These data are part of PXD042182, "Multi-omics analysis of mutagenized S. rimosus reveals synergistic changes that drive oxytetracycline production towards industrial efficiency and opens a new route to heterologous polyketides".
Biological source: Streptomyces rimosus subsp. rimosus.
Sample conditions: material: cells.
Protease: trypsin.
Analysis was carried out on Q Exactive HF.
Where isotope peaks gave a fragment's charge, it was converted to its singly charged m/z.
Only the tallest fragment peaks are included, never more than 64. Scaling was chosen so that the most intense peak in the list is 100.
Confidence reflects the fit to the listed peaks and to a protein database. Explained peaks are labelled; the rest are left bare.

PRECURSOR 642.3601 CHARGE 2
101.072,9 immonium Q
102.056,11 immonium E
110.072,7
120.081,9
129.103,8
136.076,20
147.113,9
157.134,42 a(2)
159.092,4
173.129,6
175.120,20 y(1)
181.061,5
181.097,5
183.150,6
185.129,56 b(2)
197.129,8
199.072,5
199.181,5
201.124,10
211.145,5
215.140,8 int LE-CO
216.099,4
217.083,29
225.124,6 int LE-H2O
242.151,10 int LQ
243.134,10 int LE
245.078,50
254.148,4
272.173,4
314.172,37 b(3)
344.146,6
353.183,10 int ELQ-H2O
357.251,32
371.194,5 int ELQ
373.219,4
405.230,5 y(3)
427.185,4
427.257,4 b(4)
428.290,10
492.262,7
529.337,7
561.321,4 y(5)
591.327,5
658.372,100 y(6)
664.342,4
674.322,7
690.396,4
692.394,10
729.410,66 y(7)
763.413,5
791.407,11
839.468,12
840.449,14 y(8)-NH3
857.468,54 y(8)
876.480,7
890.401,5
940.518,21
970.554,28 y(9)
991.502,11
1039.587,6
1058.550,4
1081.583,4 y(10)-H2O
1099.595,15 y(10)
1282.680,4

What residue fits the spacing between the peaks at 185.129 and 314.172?
The spacing comes out at 129.043. That corresponds to glutamate (E), residue mass 129.043.

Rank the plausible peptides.
ALELQAPGVMVR
Estimated confidence: 99%
Next best: none found

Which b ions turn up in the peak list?
b2, b3 and b4.

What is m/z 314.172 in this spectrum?
The ion b(3) gives the peak at m/z 314.172; it corresponds to the first 3 residues (ALE), charge 1+.

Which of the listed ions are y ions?
y1, y3, y5, y6, y7, y8, y9 and y10.